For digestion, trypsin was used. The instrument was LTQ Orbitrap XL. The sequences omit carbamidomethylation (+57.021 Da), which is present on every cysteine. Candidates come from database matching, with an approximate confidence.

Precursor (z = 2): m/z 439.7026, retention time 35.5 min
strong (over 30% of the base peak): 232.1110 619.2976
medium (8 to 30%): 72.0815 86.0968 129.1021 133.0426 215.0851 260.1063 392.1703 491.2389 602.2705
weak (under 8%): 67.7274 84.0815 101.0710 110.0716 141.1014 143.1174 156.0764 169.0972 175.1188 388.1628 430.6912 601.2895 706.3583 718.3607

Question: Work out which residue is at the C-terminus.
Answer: Arginine, written R.

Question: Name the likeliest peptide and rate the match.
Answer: CVQVGCR, 99%

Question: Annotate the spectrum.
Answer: Imm-V = 72.0815; Imm-Q = 101.0710; a1 = 133.0426; y1 = 175.1188; a2 = 232.1110; b2 = 260.1063; b3 = 388.1628; y3 = 392.1703; y4 = 491.2389; y5-17 = 602.2705; y5 = 619.2976; y6 = 718.3607